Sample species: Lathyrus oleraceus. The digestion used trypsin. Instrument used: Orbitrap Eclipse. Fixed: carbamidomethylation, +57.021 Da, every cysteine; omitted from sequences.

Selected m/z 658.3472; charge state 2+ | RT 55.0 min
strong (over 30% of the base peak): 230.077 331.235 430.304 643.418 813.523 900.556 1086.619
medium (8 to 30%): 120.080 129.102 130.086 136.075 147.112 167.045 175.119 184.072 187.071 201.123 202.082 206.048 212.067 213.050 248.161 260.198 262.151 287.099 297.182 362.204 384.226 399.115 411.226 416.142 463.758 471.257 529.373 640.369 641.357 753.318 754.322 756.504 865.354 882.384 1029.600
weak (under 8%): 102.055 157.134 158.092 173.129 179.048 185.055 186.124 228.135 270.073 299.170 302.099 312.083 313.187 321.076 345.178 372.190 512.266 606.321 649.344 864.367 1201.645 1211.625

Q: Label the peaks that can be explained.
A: {"y1 +K": 147.11, "y2 +I": 260.20, "y3 +A": 331.24, "y4 +V": 430.30, "y5 +V": 529.37, "y6 +N": 643.42, "y7 +L": 756.50, "y8 +G": 813.52, "y9 +S": 900.56, "y10 +E": 1029.60, "y11 +G": 1086.62, "y12 +D": 1201.65, "b2 +ND": 230.08, "b3 +G": 287.10, "b4 +E": 416.14, "y1-H2O": 129.10, "y1-NH3": 130.09, "b2-H2O": 212.07, "b2-NH3": 213.05, "b3-NH3": 270.07, "b4-NH3": 399.12, "a2": 202.08, "p-H2O 2+": 649.34, "internal GE": 187.07, "internal LN": 228.14, "internal DGE": 302.10, "internal NVV": 313.19, "internal SGLN": 372.19, "internal GLNV": 384.23, "imm E": 102.06}

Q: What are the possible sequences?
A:
1. NDGESGLNVVAIK: firm, 99%

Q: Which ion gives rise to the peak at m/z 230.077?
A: The peak at m/z 230.077 is the ion b2, which here means the first 2 residues (ND), charge 1+.